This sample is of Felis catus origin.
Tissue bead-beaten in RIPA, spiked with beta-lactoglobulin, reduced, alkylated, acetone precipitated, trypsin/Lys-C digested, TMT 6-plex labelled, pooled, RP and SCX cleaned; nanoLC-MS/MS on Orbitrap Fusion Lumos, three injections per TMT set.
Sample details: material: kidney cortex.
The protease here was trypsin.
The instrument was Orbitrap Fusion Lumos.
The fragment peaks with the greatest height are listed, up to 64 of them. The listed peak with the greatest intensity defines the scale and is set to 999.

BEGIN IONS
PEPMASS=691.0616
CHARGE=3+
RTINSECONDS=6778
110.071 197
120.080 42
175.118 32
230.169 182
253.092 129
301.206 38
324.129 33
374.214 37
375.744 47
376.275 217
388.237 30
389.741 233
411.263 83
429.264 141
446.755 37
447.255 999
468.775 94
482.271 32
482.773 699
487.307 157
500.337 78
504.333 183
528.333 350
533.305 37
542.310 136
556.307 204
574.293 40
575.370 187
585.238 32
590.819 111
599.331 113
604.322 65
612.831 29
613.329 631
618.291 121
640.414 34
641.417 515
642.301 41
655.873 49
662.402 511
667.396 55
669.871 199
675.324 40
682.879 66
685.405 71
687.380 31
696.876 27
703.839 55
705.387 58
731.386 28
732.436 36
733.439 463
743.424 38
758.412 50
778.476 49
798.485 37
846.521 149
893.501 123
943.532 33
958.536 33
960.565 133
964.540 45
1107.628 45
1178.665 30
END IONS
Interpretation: (tmt)-AQVIHDAFNLASAQK(tmt), near certain
Formula: C87[13C]8H153N23[15N]2O26; Calculated monoisotopic mass: 2070.1628 Da; Intensity explained: 81%; Cleavages seen: 14 of 14; Protein: Aminopeptidase N (ANPEP, P79171); Residues: 660-674; Measured neutral mass: 2070.163 Da; Order not shown by the fragments: none
Labelled peaks: {"110.071": "immonium H", "120.080": "immonium F", "230.169": "intact tag", "253.092": "internal HD", "301.206": "b1+", "324.129": "internal HDA", "376.275": "y1+", "389.741": "b5++", "429.264": "b2+", "447.255": "b6++", "482.773": "b7++", "487.307": "y2-NH3+", "500.337": "a3+", "504.333": "y2+", "528.333": "b3+", "556.307": "b8++", "575.370": "y3+", "604.322": "b9-H2O++", "613.329": "b9++", "641.417": "b4+", "662.402": "y4+", "669.871": "b10++", "696.876": "b11-NH3++", "705.387": "b11++", "733.439": "y5+", "778.476": "b5+", "846.521": "y6+", "893.501": "b6+", "943.532": "y7-NH3+", "960.565": "y7+", "964.540": "b7+", "1107.628": "y8+", "1178.665": "y9+"}